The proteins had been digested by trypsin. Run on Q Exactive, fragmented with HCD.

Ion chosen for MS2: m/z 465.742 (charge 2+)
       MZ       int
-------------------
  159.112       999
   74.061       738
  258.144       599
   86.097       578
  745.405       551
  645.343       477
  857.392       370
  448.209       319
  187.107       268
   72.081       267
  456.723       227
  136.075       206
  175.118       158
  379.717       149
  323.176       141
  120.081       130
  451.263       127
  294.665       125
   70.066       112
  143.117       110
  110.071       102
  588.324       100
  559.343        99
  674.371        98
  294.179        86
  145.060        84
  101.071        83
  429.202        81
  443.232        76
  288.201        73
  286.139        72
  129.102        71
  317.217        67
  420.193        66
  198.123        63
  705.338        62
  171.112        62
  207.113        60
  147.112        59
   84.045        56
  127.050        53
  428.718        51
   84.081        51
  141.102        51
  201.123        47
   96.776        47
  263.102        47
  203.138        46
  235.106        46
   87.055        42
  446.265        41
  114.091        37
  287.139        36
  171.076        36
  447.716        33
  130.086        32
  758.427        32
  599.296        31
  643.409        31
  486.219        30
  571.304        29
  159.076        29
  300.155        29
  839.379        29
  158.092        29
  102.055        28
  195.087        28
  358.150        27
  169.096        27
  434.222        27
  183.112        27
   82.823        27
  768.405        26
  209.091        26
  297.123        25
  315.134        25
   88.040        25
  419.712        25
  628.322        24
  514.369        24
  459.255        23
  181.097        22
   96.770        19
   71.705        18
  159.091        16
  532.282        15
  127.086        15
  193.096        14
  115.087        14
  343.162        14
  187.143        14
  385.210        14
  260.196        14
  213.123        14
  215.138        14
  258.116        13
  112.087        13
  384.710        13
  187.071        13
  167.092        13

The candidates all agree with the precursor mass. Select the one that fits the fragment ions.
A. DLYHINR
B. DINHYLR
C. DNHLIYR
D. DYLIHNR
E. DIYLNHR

The peptide is DINHYLR (B).

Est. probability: 85%
Fragment annotation: 175.118: y1 +R, 288.201: y2 +L, 451.263: y3 +Y, 588.324: y4 +H, 294.665: y4++, 343.162: b3 +DIN, 158.092: y1-NH3, 571.304: y4-NH3, 88.040: a1, 201.123: a2, 86.097: immonium L/I, 87.055: immonium N, 110.071: immonium H, 112.087: immonium R-NH3, 136.075: immonium Y